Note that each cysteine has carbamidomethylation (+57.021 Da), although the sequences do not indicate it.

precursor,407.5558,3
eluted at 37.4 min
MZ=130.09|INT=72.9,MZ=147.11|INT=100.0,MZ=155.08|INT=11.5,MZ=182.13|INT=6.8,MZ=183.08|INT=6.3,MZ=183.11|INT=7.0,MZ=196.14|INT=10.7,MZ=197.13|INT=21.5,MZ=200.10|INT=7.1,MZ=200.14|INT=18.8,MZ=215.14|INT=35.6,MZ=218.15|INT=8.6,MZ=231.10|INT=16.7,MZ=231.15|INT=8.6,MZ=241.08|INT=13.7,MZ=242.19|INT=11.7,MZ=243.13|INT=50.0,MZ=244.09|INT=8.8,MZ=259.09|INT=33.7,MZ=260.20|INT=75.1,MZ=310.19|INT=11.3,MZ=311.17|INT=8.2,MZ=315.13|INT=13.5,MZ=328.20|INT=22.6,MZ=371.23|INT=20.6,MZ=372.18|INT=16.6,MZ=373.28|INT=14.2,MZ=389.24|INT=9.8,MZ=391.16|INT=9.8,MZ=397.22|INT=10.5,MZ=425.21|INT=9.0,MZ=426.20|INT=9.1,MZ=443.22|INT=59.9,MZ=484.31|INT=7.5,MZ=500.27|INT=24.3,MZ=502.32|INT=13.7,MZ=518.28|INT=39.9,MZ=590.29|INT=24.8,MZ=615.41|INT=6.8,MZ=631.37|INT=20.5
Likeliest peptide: KAQDFLEELK
Assignment confidence: 99%
Precursor mass error: +0.6 ppm
Bonds covered: 8 of 9
Source protein: Thrombospondin-4 (THBS4, F7E0P3)
Measured neutral mass: 1219.646 Da
Order not fixed by the main ion series: K1-A2
Annotation:
MZ=130.09|INT=72.9 y(1)-NH3,MZ=147.11|INT=100.0 y(1),MZ=155.08|INT=11.5 ?,MZ=182.13|INT=6.8 b(2)-H2O,MZ=183.08|INT=6.3 ?,MZ=183.11|INT=7.0 b(2)-NH3,MZ=196.14|INT=10.7 ?,MZ=197.13|INT=21.5 ?,MZ=200.10|INT=7.1 internal AQ,MZ=200.14|INT=18.8 b(2),MZ=215.14|INT=35.6 internal LE-CO,MZ=218.15|INT=8.6 ?,MZ=231.10|INT=16.7 internal EE-CO,MZ=231.15|INT=8.6 ?,MZ=241.08|INT=13.7 internal EE-H2O,MZ=242.19|INT=11.7 y(2)-H2O,MZ=243.13|INT=50.0 internal LE,MZ=244.09|INT=8.8 internal QD,MZ=259.09|INT=33.7 internal EE,MZ=260.20|INT=75.1 y(2),MZ=310.19|INT=11.3 b(3)-H2O,MZ=311.17|INT=8.2 b(3)-NH3,MZ=315.13|INT=13.5 internal AQD,MZ=328.20|INT=22.6 b(3),MZ=371.23|INT=20.6 y(3)-H2O,MZ=372.18|INT=16.6 internal LEE,MZ=373.28|INT=14.2 ?,MZ=389.24|INT=9.8 y(3),MZ=391.16|INT=9.8 internal QDF,MZ=397.22|INT=10.5 ?,MZ=425.21|INT=9.0 b(4)-H2O,MZ=426.20|INT=9.1 b(4)-NH3,MZ=443.22|INT=59.9 b(4),MZ=484.31|INT=7.5 ?,MZ=500.27|INT=24.3 y(4)-H2O,MZ=502.32|INT=13.7 ?,MZ=518.28|INT=39.9 y(4),MZ=590.29|INT=24.8 b(5),MZ=615.41|INT=6.8 ?,MZ=631.37|INT=20.5 y(5)

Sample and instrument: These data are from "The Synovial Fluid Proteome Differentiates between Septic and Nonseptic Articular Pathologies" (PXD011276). organism=Equus caballus. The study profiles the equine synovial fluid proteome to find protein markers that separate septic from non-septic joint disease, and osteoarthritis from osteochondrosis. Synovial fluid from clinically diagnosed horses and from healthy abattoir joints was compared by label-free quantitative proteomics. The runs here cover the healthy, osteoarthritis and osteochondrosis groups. The protein sample was treated with trypsin for digestion. Spectra were acquired on Q Exactive.